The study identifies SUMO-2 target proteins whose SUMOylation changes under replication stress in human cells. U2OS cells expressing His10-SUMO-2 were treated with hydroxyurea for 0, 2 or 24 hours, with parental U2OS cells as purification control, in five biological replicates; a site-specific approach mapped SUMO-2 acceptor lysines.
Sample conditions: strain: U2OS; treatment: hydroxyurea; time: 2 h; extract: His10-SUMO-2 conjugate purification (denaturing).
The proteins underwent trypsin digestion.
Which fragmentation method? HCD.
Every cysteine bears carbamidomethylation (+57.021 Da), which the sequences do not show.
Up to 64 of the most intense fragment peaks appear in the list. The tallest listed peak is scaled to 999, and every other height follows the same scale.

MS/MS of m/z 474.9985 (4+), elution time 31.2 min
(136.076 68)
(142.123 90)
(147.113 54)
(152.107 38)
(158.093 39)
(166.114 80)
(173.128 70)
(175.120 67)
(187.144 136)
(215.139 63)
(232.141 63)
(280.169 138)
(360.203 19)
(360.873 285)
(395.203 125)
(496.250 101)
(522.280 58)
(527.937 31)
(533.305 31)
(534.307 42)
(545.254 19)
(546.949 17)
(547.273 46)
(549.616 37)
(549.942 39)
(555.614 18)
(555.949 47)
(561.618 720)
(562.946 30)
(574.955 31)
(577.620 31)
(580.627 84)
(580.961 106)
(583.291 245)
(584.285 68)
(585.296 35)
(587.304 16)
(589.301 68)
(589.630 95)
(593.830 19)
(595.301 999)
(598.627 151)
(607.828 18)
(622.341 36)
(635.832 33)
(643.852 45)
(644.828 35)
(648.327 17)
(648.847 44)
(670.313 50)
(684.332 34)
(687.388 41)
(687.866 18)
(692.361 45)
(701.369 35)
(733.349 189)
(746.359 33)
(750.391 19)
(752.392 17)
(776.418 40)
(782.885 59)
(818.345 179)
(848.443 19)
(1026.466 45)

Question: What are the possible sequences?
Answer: LTTVGSRRPGGMTSTYGR, 0.99

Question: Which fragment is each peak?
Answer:
y(17)³⁺	595.301
y(16)³⁺	561.618
y(5)	583.291
y(14)-NH3²⁺	733.349
a(2)	187.144
y(3)	395.203
y(4)	496.250
imm(Y)	136.076
y(1)	175.120
y(2)	232.141
b(2)	215.139
y(15)-NH3²⁺	782.885
b(16)³⁺	555.949
b(14)-H2O²⁺	692.361
y(10)	1026.466
b(13)-H2O²⁺	648.847
y(1)-NH3	158.093
b(14)²⁺	701.369
y(6)	684.332
y(15)³⁺	527.937
b(17)³⁺	574.955